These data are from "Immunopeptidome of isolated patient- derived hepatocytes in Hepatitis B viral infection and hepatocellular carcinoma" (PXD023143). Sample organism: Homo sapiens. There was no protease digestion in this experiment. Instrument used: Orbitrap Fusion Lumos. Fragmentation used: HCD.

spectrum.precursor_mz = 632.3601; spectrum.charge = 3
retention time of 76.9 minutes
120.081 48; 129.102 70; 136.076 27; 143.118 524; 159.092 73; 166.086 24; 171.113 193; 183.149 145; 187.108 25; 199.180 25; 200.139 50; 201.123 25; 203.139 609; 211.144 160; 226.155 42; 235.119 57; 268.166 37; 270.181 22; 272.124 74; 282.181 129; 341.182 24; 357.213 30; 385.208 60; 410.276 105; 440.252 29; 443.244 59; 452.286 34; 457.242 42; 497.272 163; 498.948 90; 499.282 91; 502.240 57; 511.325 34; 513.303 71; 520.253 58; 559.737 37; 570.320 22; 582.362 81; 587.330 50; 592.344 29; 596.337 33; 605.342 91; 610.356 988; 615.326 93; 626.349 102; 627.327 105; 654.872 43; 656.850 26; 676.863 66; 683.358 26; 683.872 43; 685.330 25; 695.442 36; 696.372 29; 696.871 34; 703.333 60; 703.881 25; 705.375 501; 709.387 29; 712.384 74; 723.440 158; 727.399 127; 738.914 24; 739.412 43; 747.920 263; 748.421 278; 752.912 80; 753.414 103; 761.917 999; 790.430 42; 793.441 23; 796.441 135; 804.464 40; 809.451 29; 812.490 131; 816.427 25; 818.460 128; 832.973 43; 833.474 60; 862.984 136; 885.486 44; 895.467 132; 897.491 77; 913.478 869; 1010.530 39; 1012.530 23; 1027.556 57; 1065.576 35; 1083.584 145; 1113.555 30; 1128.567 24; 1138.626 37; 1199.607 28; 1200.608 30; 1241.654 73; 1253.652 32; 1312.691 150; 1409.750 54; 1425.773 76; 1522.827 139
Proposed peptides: {"AVPLAKTDTWPKDVGILA": "99%"}
Modified residues: none; Calculated monoisotopic mass: 1894.0564 Da; Precursor error: +1.1 ppm; Bond coverage: 9 of 17; Protein match: Hydroxymethylglutaryl-CoA synthase, mitochondrial (HMGCS2, P54868); Taxon: Homo sapiens
Fragment assignments: 143.118 -> a2, 159.092 -> Imm-W, 171.113 -> b2, 203.139 -> y2, 268.166 -> b3, 270.181 -> internal VGI, 272.124 -> internal DVG, 282.181 -> b6-NH3++, 341.182 -> internal PKD, 385.208 -> internal DVGI, 410.276 -> internal PLAK, 440.252 -> b9-H2O++, 452.286 -> b5, 497.272 -> internal PKDVG, 511.325 -> internal PLAKT, 610.356 -> internal PKDVGI, 626.349 -> internal PLAKTD, 654.872 -> b12++, 712.384 -> b13++, 752.912 -> b14-H2O++, 753.414 -> b14-H2O++ iso1, 761.917 -> b14++, 790.430 -> b15++, 812.490 -> y8, 862.984 -> y16++, 1065.576 -> b10-H2O, 1083.584 -> b10, 1425.773 -> y13-H2O, 1522.827 -> b14